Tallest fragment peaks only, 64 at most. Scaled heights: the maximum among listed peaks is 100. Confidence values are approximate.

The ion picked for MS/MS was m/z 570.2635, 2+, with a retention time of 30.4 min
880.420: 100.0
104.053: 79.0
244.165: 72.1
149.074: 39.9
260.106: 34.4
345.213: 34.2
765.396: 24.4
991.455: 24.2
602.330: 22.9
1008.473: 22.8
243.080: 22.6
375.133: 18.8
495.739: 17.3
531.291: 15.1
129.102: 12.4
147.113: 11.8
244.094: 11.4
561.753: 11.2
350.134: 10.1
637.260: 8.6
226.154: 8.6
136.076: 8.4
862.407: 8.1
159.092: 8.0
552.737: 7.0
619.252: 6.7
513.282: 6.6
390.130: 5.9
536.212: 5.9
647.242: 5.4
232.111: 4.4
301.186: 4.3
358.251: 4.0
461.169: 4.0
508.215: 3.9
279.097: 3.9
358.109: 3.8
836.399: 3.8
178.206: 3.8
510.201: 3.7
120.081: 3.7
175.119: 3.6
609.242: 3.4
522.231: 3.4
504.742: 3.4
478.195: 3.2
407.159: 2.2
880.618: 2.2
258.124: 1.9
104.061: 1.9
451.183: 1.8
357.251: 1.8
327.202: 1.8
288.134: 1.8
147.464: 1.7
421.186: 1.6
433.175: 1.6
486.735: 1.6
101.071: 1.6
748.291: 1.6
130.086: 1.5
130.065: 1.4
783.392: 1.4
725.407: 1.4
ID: MQDYAWTPK
Assignment confidence: secure
Modifications: none | Formula: C52H74N12O15S | Theoretical neutral mass: 1138.5117 Da | Precursor error: +0.6 ppm | Order not fixed by the main ion series: none
Peaks accounted for: 101.071 -> imm(Q), 104.053 -> imm(M), 129.102 -> y1-18, 130.086 -> y1-17, 136.076 -> imm(Y), 147.113 -> y1, 159.092 -> imm(W), 226.154 -> y2-18, 232.111 -> a2, 243.080 -> b2-17, 244.094 -> int(QD), 244.165 -> y2, 258.124 -> int(AW), 260.106 -> b2, 279.097 -> int(DY), 288.134 -> int(WT), 327.202 -> y3-18, 345.213 -> y3, 350.134 -> int(DYA), 358.109 -> b3-17, 375.133 -> b3, 407.159 -> int(QDY), 421.186 -> int(YAW), 478.195 -> int(QDYA), 495.739 -> y8-18(2+), 504.742 -> y8(2+), 513.282 -> y4-18, 522.231 -> int(YAWT), 531.291 -> y4, 536.212 -> int(DYAW), 561.753 -> precursor-17(2+), 602.330 -> y5, 765.396 -> y6, 862.407 -> y7-18, 880.420 -> y7, 991.455 -> y8-17, 1008.473 -> y8

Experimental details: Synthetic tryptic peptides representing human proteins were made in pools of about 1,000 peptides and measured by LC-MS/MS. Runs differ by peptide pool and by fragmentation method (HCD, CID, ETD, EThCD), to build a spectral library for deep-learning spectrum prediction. Sample details: run type: standard; material: synthetic tryptic peptide pool. The measurements used Orbitrap Fusion ETD as the mass spectrometer and HCD for fragmentation. These are synthetic peptides, not a digest.